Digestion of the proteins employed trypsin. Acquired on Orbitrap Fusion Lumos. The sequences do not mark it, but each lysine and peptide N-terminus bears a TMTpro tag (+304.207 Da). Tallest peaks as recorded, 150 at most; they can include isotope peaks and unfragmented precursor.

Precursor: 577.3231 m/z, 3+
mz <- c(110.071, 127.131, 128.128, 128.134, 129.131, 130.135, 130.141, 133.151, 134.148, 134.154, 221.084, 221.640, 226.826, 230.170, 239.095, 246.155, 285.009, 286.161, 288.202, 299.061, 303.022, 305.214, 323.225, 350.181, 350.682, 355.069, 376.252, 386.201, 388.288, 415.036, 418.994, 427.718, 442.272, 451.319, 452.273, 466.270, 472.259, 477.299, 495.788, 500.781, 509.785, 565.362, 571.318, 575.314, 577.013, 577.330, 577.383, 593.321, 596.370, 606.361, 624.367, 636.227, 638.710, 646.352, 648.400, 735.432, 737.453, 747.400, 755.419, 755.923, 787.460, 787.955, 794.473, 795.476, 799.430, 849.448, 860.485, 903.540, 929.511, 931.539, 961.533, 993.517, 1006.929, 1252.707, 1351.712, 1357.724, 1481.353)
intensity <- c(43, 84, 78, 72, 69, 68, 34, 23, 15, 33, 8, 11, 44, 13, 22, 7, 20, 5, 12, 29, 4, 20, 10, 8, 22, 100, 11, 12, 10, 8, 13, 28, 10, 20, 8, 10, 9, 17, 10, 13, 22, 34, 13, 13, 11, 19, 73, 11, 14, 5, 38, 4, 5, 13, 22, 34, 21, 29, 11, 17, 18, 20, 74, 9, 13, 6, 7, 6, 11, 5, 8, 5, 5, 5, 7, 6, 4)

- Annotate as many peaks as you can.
  127.131,reporter
128.128,reporter
794.473,b5
128.134,reporter
129.131,reporter
130.135,reporter
110.071,H immonium
624.367,b3
565.362,y3
735.432,y5-CH4SO
130.141,reporter
134.154,reporter
133.151,reporter
648.400,y4-CH4SO
509.785,b7++
737.453,b4
451.319,y1
305.214,cleaved tag
477.299,b2
134.148,reporter
596.370,a3
500.781,b7-H2O++
799.430,y5
571.318,precursor-H2O+++
929.511,y7-CH4SO
376.252,b1
466.270,b6++
795.476,b5 iso1
903.540,a6
931.539,b6
606.361,b3-H2O
993.517,y7

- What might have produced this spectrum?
  ATFIGHSM[+15.9949]GGK
Reliability: 0.99
Another precursor seems to contribute: HEEATLTAVTEAR/3 at m/z 577.98, with y2 246.155, y5 575.314, y6 646.352, y7 747.400, y8 860.485, y9 961.533, b10 1357.724